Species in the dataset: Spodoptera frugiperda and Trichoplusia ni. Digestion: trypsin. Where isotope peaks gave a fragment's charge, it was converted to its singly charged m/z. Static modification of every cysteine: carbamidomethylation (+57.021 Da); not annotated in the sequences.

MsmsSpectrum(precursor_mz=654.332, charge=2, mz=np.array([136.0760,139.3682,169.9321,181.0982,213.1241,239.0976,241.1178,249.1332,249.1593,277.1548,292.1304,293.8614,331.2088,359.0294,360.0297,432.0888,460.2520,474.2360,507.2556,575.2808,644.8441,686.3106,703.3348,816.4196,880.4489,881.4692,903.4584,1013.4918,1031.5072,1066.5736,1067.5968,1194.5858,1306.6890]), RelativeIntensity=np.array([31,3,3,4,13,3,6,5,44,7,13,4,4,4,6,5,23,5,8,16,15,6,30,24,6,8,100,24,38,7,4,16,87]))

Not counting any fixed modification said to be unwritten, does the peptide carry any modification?
None to report.

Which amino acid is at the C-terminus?
D (aspartate).

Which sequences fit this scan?
IYQSIQDGRLD - 0.99

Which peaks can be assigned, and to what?
imm. Y	136.0760
a2+	249.1593
b2+	277.1548
int. YQ	292.1304
y4+	460.2520
b4-H2O+	474.2360
y9-H2O++	507.2556
y5+	575.2808
y6-NH3+	686.3106
y6+	703.3348
y7+	816.4196
y8+	903.4584
y9-H2O+	1013.4918
y9+	1031.5072
y10+	1194.5858

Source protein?
Ras-related protein Rab-14 (LOC118273678, A0A2H1WYQ7, Spodoptera frugiperda), residues 172 to 182; the same sequence is also encoded elsewhere (other genes: 1).